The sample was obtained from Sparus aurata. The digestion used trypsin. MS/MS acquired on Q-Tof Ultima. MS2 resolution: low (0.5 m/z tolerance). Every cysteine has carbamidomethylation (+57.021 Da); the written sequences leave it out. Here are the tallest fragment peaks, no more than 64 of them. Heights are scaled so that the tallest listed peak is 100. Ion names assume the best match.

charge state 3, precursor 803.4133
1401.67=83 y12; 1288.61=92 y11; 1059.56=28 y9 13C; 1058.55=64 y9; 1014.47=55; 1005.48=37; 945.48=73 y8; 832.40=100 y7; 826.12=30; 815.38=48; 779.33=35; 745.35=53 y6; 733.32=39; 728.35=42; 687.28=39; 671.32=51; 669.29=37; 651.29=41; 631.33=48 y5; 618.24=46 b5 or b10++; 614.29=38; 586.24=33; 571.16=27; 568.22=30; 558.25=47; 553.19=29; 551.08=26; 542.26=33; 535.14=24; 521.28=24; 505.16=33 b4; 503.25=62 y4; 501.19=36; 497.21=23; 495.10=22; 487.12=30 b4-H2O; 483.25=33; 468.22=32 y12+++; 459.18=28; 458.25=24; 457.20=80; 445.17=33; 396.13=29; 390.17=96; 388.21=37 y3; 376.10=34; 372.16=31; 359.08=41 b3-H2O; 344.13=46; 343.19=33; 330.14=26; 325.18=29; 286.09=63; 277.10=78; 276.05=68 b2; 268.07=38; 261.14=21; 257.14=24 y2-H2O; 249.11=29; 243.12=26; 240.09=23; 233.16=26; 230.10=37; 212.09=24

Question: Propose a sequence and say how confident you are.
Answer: DCTQIFELLDDLLSNKDLQK
Confidence: confident

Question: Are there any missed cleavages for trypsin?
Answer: 1 altogether: after K16.

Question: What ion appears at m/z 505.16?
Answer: The signal at m/z 505.16 corresponds to b4, namely the first 4 residues (DCTQ), charge 1+.

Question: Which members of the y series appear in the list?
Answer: y3, y4, y5, y6, y7, y8, y9, y11 and y12.

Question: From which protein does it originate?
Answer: Saposin B-type domain-containing protein (LOC115592840, A0A671YJ42), residues 74 to 93.